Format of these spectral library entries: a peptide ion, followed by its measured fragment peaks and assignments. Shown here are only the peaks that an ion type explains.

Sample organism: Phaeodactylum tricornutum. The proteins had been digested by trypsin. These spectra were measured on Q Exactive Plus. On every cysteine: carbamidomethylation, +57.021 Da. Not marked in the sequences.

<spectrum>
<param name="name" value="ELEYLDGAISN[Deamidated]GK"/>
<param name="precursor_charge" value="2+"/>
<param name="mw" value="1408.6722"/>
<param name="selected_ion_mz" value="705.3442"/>
<moz>102.055 129.102 136.075 147.112 204.133 215.138 225.122 243.133 244.092 265.117 293.112 319.160 329.180 354.164 357.176 372.175 388.183 406.192 519.276 647.333 762.359 875.443 1038.506 1167.550</moz>
<abundance>46 24 100 16 41 100 38 44 21 16 15 28 9 29 19 20 14 71 23 38 52 29 20 10</abundance>
<ann>"a1" "y1-H2O" "immonium Y" "y1" "y2" "a2" "b2-H2O" "b2" "internal-DGA" "internal-EY-CO" "internal-EY" "y3" "internal-GAIS" "b3-H2O" "internal-LDGA" "b3" "y4-H2O" "y4" "y5" "y7" "y8" "y9" "y10" "y11"</ann>
</spectrum>
Probability correct: 99%